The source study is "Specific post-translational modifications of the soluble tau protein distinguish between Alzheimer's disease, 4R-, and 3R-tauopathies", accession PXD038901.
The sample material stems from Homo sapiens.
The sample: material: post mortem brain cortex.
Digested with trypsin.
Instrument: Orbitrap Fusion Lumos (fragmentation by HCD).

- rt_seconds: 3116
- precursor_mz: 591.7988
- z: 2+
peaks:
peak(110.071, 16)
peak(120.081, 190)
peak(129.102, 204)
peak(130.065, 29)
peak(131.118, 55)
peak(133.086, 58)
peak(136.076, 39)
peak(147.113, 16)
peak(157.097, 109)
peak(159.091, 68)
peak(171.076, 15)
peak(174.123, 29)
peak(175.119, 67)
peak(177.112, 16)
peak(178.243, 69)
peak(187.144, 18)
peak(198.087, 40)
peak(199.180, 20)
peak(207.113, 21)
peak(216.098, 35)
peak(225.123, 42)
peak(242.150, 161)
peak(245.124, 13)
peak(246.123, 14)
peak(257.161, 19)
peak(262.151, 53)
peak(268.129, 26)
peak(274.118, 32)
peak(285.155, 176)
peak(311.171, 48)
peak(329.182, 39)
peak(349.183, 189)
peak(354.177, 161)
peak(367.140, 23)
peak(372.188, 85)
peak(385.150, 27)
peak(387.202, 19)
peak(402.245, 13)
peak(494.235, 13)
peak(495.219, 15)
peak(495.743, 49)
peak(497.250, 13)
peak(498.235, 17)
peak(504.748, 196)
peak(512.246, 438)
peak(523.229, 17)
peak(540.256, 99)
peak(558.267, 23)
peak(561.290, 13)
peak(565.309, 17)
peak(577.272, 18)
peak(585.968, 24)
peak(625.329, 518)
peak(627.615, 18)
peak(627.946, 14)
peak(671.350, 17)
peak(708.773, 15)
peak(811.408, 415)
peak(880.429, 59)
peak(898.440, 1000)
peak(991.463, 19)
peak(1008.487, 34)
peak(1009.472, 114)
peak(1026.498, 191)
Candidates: {"(+43.01)-LQSWLYSSR": 0.90}
Backbone bonds with an ion: 8 of 8
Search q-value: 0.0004
Measured neutral mass: 1181.583 Da
Residues whose order the peaks leave open: none
Annotation: a_1 (129.102), immonium Y (136.076), b_1 (157.097), immonium W (159.091), y_1 (175.119), int QS-H2O (198.087), int QS (216.098), y_2-NH3 (245.124), int SW-CO (246.123), a_2 (257.161), y_2 (262.151), b_2-NH3 (268.129), int SW (274.118), b_2 (285.155), y_3 (349.183), b_3-H2O (354.177), b_3 (372.188), int SWL (387.202), y_4-H2O (494.235), y_4-NH3 (495.219), y_8-H2O(2+) (504.748), y_4 (512.246), b_4-H2O (540.256), b_4 (558.267), y_5 (625.329), b_5 (671.350), y_6 (811.408), y_7-H2O (880.429), y_7 (898.440), y_8-NH3 (1009.472), y_8 (1026.498)